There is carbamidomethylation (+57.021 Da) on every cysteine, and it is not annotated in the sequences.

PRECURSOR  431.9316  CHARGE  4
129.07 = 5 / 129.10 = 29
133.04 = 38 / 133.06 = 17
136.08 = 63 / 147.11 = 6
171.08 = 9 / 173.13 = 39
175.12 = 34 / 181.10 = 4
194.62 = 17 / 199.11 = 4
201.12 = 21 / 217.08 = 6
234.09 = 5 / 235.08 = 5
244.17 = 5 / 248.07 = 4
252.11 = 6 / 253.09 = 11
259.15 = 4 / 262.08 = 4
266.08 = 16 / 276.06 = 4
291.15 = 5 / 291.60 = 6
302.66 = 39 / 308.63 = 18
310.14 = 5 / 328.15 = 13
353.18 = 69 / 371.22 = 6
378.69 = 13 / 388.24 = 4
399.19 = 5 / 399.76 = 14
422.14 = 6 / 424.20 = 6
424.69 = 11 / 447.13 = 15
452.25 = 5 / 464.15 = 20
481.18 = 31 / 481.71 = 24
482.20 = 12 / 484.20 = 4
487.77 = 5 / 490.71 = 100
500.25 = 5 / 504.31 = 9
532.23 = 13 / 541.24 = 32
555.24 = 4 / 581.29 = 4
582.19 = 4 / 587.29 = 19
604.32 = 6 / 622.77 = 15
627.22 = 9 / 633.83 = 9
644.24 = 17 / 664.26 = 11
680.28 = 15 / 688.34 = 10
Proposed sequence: NNHN[+0.9840]YTDCTSEGRR
Match probability: 65%
Alternative assignments: N[+0.9840]NHNYTDCTSEGRR (20%); NN[+0.9840]HNYTDCTSEGRR (10%)
The peaks do not settle the modification site.
Precursor neutral mass: 1723.697 Da
Fragment annotation (top candidate): 175.12 (y1) | 388.24 (y3) | 194.62 (y3++) | 259.15 (y4++) | 604.32 (y5) | 302.66 (y5++) | 353.18 (y6++) | 490.71 (y8++) | 541.24 (y9++) | 622.77 (y10++) | 680.28 (y11++) | 481.18 (b4) | 644.24 (b5) | 371.22 (y3-NH3) | 500.25 (y4-NH3) | 587.29 (y5-NH3) | 688.34 (y6-NH3) | 424.20 (y7-H2O++) | 424.69 (y7-NH3++) | 481.71 (y8-H2O++) | 482.20 (y8-NH3++) | 532.23 (y9-H2O++) | 464.15 (b4-NH3) | 627.22 (b5-NH3) | 422.14 (b7-NH3++) | 217.08 (int. TD) | 248.07 (int. DC-CO) | 252.11 (int. NH) | 253.09 (int. HN[+0.9840]) | 262.08 (int. CT) | 276.06 (int. DC) | 133.04 (imm C(cam)) | 136.08 (imm Y)

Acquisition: The analysed material came from Homo sapiens. Experimental condition: material: lung tissue; clinical group: adjacent non-malignant lung tissue; method: nanoLC-MS/MS, Q Exactive Plus, data-dependent, label-free. The peptide ions were fragmented by HCD.